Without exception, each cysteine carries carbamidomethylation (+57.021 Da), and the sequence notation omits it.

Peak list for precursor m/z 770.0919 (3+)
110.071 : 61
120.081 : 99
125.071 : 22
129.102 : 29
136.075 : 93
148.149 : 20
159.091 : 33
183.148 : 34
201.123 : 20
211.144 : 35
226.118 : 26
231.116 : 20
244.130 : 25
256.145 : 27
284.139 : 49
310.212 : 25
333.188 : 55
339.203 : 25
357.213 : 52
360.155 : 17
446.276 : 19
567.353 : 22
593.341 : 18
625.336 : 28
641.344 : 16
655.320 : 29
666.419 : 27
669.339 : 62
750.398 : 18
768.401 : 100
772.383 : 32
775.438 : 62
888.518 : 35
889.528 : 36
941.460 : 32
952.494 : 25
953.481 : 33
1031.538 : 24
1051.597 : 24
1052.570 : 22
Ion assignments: 136.075 Imm-Y, 775.438 y6, 333.188 y2, 357.213 b3, 889.528 y7 isotope, 888.518 y7, 159.091 Imm-W, 772.383 y13++, 129.102 y1-H2O, 666.419 b6, 226.118 b2-H2O, 244.130 b2, 310.212 int PIV, 339.203 b3-H2O, 1051.597 y8, 567.353 b5, 446.276 y3
Best hit: DKIPIVVGGTNYYIESLLWK
Confidence in the match: firm
Also possible: none
Modified residues: none
Precursor mass error: +1.0 ppm
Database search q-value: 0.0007
Observed mass: 2307.254 Da

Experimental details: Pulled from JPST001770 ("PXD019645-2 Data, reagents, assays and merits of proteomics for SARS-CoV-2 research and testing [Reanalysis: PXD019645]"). enzyme=trypsin. MS used: Orbitrap Fusion Lumos.